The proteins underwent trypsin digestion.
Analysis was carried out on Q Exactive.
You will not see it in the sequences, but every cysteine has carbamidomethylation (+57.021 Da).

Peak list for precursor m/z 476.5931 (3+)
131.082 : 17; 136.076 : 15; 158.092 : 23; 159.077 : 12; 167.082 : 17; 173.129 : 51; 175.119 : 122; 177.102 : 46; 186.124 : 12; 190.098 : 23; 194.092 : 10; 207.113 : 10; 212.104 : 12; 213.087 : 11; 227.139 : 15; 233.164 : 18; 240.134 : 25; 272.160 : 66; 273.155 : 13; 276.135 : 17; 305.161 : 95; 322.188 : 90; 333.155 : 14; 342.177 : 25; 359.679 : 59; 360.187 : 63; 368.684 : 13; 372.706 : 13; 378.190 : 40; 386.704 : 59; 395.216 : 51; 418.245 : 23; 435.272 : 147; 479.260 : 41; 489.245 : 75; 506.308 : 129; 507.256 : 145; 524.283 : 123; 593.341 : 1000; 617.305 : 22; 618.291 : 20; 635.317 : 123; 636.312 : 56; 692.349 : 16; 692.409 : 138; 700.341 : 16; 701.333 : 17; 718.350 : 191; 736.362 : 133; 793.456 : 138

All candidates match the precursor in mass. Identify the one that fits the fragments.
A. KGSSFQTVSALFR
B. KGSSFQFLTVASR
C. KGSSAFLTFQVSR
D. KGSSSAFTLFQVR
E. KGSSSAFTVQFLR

A (KGSSFQTVSALFR).

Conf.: 99%
Interpreted peaks:
internal SA-CO	131.082
y1-NH3	158.092
internal SA	159.077
y1	175.119
b2	186.124
internal SAL	272.160
b3	273.155
internal FQ	276.135
y2-NH3	305.161
y2	322.188
b4-H2O	342.177
b7-H2O²⁺	359.679
b4	360.187
b7²⁺	368.684
y3-NH3	418.245
y3	435.272
a5	479.260
b5-H2O	489.245
y4	506.308
b5	507.256
y5	593.341
b6-H2O	617.305
b6-NH3	618.291
b6	635.317
y6	692.409
b7-H2O	718.350
b7	736.362
y7	793.456